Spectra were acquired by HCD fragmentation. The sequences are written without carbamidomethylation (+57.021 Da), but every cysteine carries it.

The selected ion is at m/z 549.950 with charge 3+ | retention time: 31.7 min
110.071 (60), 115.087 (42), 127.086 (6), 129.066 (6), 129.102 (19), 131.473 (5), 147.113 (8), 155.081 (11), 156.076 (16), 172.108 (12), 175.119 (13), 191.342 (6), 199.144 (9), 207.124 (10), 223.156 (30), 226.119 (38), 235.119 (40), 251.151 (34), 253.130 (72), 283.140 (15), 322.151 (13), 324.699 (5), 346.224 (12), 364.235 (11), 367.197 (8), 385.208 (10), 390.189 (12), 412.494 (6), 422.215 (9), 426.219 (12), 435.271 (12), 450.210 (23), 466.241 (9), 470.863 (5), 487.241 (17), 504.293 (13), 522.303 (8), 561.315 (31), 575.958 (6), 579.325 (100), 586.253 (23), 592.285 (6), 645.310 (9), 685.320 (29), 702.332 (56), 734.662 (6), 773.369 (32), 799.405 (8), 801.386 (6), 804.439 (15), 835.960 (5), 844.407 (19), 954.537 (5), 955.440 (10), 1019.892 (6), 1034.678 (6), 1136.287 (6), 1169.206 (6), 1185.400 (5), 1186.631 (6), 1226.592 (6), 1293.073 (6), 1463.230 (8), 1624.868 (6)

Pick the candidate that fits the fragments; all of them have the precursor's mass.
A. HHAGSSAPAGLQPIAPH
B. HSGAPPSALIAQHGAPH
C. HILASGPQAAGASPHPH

Answer: C

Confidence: 99%
What each peak is:
  579.325 b6
  253.130 y2
  110.071 imm. H
  702.332 y7
  235.119 y2-H2O
  226.119 PQ internal
  251.151 b2
  773.369 y8
  561.315 b6-H2O
  223.156 a2
  844.407 y9
  487.241 y4
  156.076 y1
  283.140 GPQ internal
  804.439 b8
  504.293 b5-H2O
  322.151 SPH internal
  435.271 b4
  390.189 y3
  346.224 b3-H2O
  364.235 b3
  155.081 GP internal
  955.440 y10-NH3
  645.310 y6
  522.303 b5
  127.086 GP-CO internal
  129.066 AG internal